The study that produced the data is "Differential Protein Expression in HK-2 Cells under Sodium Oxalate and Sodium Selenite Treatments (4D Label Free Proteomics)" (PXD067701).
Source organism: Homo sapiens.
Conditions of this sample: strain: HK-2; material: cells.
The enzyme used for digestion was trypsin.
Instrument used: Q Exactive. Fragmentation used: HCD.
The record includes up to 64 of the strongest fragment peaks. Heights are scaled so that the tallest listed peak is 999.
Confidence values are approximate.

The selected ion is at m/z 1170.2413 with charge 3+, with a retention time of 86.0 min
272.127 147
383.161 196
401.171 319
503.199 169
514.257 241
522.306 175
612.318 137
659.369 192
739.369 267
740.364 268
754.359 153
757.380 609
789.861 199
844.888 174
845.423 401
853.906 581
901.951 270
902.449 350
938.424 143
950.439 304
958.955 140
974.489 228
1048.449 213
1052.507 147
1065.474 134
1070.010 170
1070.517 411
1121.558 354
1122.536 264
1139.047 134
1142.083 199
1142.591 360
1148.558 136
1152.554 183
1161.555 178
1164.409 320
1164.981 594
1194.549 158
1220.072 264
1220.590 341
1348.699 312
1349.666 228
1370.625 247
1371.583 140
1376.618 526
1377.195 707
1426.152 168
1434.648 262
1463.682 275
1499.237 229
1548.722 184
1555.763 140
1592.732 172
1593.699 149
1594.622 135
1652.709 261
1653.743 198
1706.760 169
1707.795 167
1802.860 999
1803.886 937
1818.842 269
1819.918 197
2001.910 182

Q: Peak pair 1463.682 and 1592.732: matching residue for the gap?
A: A residue mass of 129.043, that of glutamate (E), matches the observed gap of 129.050.

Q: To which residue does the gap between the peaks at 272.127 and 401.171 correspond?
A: The residue mass of glutamate (E) is 129.043, which matches the gap of 129.044.

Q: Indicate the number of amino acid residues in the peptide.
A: 29 residues in total.

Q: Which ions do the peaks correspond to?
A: 272.127: b3; 383.161: b4-H2O; 401.171: b4; 514.257: b5; 522.306: y4; 659.369: y5; 739.369: b7-H2O; 754.359: b13^2; 757.380: b7; 789.861: b14^2; 844.888: b15-H2O^2; 853.906: b15^2; 901.951: y14^2; 902.449: y14^2 iso1; 950.439: b17-NH3^2; 958.955: b17^2; 974.489: y7; 1052.507: b10-H2O; 1070.010: y17^2; 1070.517: b10; 1121.558: y8; 1194.549: b21^2; 1220.072: y19^2; 1348.699: y10; 1370.625: b12; 1463.682: y11; 1592.732: y12; 1706.760: b15; 1802.860: y14

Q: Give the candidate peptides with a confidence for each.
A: EAAELKDPTDHYHAQPLEDNLFEWHFTVR
Est. probability: 99%

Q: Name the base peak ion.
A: Ion y14 is the peak at m/z 1802.860: the last 14 residues (PLEDNLFEWHFTVR), charge 1+.

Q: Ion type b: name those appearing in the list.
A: b3, b4, b5, b7, b10, b12, b13, b14, b15, b17 and b21.